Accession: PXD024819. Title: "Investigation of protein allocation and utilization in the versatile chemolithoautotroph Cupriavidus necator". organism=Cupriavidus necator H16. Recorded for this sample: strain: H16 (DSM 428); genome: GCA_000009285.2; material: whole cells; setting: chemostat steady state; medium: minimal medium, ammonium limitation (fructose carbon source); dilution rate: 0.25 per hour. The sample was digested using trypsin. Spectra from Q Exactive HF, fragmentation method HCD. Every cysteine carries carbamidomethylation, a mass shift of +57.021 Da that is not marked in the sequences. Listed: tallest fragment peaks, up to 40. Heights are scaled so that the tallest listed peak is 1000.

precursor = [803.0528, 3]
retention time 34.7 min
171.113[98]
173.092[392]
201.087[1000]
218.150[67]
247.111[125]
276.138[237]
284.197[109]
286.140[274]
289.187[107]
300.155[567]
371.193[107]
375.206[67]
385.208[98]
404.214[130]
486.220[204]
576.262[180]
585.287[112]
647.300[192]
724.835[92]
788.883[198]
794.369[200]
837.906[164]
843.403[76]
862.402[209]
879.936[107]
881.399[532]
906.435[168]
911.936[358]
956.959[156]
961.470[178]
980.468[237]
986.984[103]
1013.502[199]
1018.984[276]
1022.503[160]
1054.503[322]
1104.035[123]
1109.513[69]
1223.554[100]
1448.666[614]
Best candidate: AEVADVVM(ox)KPQNEVSFAGDDAAK (prob. 99%)
Molecular formula: C102H163N27O38S; Calculated mass: 2406.1373 Da; Precursor error: -0.3 ppm; Explained intensity: 90%; Cleavages seen: 18 of 22; Protein match: Probable transcriptional regulatory protein H16_A0916 (H16_A0916, Q0KD59); Residues: 194-216; Taxon: Cupriavidus necator; Observed mass: 2406.137 Da
Peak assignments:
VA internal: 171.113
a2: 173.092
b2: 201.087
y2: 218.150
VM(ox) internal: 247.111
M(ox)K internal: 276.138
VAD internal: 286.140
y3: 289.187
b3: 300.155
b4: 371.193
VM(ox)K internal: 375.206
VADV internal: 385.208
y4: 404.214
b5: 486.220
y6: 576.262
b6: 585.287
y7: 647.300
y14++: 724.835
y15++: 788.883
y8: 794.369
y16++: 862.402
y17-CH4SO++: 879.936
y9: 881.399
y17++: 911.936
y18++: 961.470
y10: 980.468
y19-CH4SO++: 986.984
y19++: 1018.984
y20-CH4SO++: 1022.503
y20++: 1054.503
y21++: 1104.035
y11: 1109.513
y12: 1223.554
y14: 1448.666